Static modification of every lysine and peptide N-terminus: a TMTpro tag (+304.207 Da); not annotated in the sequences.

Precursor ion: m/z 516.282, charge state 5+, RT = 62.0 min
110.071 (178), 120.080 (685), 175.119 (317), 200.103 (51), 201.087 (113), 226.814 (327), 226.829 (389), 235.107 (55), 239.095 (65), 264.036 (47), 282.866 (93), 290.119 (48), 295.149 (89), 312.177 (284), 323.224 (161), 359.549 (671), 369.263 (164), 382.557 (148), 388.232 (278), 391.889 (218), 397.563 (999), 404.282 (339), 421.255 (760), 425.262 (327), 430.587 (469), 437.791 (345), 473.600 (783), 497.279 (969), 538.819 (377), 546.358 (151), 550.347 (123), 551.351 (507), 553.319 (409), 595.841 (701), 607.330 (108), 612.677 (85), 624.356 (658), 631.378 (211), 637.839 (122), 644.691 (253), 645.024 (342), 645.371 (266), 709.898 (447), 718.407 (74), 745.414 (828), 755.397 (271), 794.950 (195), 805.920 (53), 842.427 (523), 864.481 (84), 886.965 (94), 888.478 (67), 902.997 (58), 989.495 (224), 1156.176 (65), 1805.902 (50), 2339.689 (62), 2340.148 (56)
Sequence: KHSDNVEAVFSMAQIHR
Reliability: confident, 99%
Modifications: only the fixed ones; Formula: C100[13C]14H183N29[15N]4O32S; Matched intensity: 69%; Bond coverage: 15 of 16; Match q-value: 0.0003; Source protein: Adventurous gliding motility protein U (B9G79_14345, A0A1Z3NB59); Residues: 817-833; Protein's organism: Bdellovibrio bacteriovorus; Residues the ladder does not order: S3-D4
Ions assigned: 397.563 = b5(3+); 497.279 = b8(3+); 745.414 = b8(2+); 473.600 = b7(3+); 595.841 = b5(2+); 120.080 = immonium F; 359.549 = b4(3+); 624.356 = y5; 842.427 = y7; 430.587 = b6(3+); 709.898 = b7(2+); 553.319 = y4; 538.819 = b4(2+); 437.791 = b2(2+); 425.262 = y3; 175.119 = y1; 312.177 = y2; 755.397 = y6; 645.371 = b6(2+); 989.495 = y8; 794.950 = b9(2+); 110.071 = immonium H; 369.263 = b1(2+); 201.087 = internal EA; 607.330 = y5-NH3; 295.149 = y2-NH3; 902.997 = b11-H2O(2+); 235.107 = internal FS; 200.103 = internal AQ; 290.119 = internal SMA

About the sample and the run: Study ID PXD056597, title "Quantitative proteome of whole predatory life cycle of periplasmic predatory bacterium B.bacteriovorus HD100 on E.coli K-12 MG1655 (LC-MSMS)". The origin of the sample is Bdellovibrio bacteriovorus HD100. Sample details: strain: HD100 and K-12 MG1655; material: cell pellet; genotype: wild type; medium: Ca/HEPES buffer. Digestion protease: trypsin. Measured on Orbitrap Fusion Lumos.